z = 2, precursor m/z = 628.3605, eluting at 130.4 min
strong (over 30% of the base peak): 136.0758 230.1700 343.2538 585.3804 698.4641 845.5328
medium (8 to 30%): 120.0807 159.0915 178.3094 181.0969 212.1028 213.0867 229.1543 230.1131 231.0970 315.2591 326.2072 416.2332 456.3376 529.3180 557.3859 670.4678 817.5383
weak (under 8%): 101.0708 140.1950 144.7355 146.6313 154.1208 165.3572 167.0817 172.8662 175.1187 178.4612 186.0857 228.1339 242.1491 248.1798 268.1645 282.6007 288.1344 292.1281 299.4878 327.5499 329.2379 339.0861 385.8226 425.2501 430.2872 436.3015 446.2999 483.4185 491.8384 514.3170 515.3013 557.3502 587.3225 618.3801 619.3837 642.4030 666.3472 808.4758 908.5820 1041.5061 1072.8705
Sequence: [TMT6plex]-LLELFYQT
Estimated confidence: 90%
Error: +0.1 ppm
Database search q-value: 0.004
Protein match: Cytochrome P450 2B10 (Cyp2b10, P12791)
Species: Mus musculus
Measured neutral mass: 1254.706 Da
Fragment ions: b1 at 343.25, b2 at 456.34, b3 at 585.38, b4 at 698.46, b5 at 845.53, y2-H2O at 230.11, y2-NH3 at 231.10, a1 at 315.26, a3 at 557.39, a4 at 670.47, a5 at 817.54, internal YQ at 292.13, imm. Q at 101.07, imm. F at 120.08, imm. Y at 136.08, intact tag at 230.17

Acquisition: The specimen is from Mus musculus. Conditions of this sample: material: jejunal tissue. Peptides were produced with trypsin as the protease. The instrument in this experiment was Orbitrap Fusion Lumos; ions were fragmented by HCD.